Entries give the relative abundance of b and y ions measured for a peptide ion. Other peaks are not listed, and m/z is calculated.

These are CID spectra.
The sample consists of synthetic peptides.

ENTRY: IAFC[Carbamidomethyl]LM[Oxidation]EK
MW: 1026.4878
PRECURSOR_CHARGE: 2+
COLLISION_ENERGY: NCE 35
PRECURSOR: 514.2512
185.128, 0.20 <b2>
276.155, 0.02 <y2>
332.197, 0.05 <b3>
422.191, 0.82 <y6^2+>
423.191, 0.34 <y3>
457.709, 0.10 <y7^2+>
492.228, 0.19 <b4>
536.275, 0.13 <y4>
605.312, 0.05 <b5>
696.305, 0.29 <y5>
752.347, 0.03 <b6>
843.374, 1.00 <y6>
881.390, 0.04 <b7>
914.411, 0.17 <y7>
$$$$

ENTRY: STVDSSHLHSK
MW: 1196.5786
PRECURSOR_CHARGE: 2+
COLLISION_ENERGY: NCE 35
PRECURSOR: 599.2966
189.087, 0.07 <b2>
234.145, 0.23 <y2>
288.155, 0.02 <b3>
354.693, 0.05 <y6^2+>
371.204, 0.50 <y3>
398.209, 0.14 <y7^2+>
403.182, 0.20 <b4>
414.198, 0.18 <b8^2+>
455.723, 0.27 <y8^2+>
484.288, 0.32 <y4>
490.214, 0.11 <b5>
505.257, 0.89 <y9^2+>
526.244, 0.34 <b10^2+>
555.781, 0.36 <y10^2+>
577.246, 1.00 <b6>
621.347, 0.27 <y5>
708.379, 0.23 <y6>
714.305, 0.14 <b7>
795.411, 0.55 <y7>
827.389, 0.95 <b8>
910.438, 0.61 <y8>
964.448, 0.39 <b9>
1009.506, 0.23 <y9>
1051.480, 0.36 <b10>
$$$$

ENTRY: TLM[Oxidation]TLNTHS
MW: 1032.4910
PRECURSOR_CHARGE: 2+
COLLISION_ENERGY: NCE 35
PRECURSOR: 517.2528
215.139, 0.30 <b2>
243.109, 0.04 <y2>
344.156, 0.09 <y3>
362.174, 0.07 <b3>
410.187, 0.86 <y7^2+>
458.199, 0.32 <y4>
463.222, 0.11 <b4>
464.731, 0.12 <b8^2+>
466.729, 0.14 <y8^2+>
571.283, 0.11 <y5>
576.306, 0.14 <b5>
672.331, 0.50 <y6>
690.349, 0.04 <b6>
819.367, 1.00 <y7>
$$$$

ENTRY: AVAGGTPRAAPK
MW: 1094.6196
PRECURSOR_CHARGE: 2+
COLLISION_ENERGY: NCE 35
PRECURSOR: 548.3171
171.113, 0.07 <b2>
242.150, 0.05 <b3>
244.166, 0.15 <y2>
299.171, 0.02 <b4>
355.701, 0.05 <b8^2+>
356.193, 0.01 <b5>
370.724, 0.07 <y7^2+>
386.240, 0.05 <y4>
391.219, 0.03 <b9^2+>
399.235, 0.07 <y8^2+>
426.738, 0.01 <b10^2+>
427.746, 0.20 <y9^2+>
457.241, 0.08 <b6>
463.264, 1.00 <y10^2+>
512.799, 0.25 <y11^2+>
542.341, 0.55 <y5>
639.394, 0.31 <y6>
710.394, 0.05 <b8>
740.441, 0.08 <y7>
781.432, 0.03 <b9>
797.463, 0.09 <y8>
852.469, 0.30 <b10>
854.484, 0.23 <y9>
925.521, 0.26 <y10>
$$$$